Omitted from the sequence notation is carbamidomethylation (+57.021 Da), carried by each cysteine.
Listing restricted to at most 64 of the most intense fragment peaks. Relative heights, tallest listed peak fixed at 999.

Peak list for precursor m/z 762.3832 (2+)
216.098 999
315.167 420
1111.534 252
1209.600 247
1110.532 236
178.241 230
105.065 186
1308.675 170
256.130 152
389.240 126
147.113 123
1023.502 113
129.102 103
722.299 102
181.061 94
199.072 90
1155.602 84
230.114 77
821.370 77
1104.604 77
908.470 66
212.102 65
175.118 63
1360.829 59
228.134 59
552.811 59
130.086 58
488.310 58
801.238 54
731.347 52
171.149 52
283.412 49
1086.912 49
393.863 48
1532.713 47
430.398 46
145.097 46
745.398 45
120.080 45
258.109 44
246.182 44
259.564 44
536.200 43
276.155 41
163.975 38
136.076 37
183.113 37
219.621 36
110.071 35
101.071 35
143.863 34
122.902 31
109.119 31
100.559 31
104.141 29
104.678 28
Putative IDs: {"SQVVSDYQEVLEK": "confident, 99%"}
Modifications: none
Formula: C66H106N16O25
Theoretical neutral mass: 1522.7515 Da
Intensity explained: 62%
Cleavages seen: 10 of 12
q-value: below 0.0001
Observed mass: 1522.752 Da
Peak identities:
216.098: b2
315.167: b3
1111.534: y9 iso1
1209.600: y10
1110.532: y9
1308.675: y11
389.240: y3
147.113: y1
1023.502: y8
129.102: y1-H2O
199.072: b2-NH3
230.114: int QE-CO
908.470: y7
228.134: int QV
130.086: y1-NH3
488.310: y4
745.398: y6
258.109: int QE
536.200: int DYQE
276.155: y2
136.076: imm Y
101.071: imm Q

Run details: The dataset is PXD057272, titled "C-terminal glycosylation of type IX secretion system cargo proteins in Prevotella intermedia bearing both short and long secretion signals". The sample was taken from Prevotella intermedia ATCC 25611 = DSM 20706. The sample: strain: ATCC 25611; medium: brain-heart infusion and tryptic soy broth with hemin, vitamin K and cysteine; time: 24 h growth. Proteolysis: trypsin. The mass spectrometer was Orbitrap Fusion Lumos.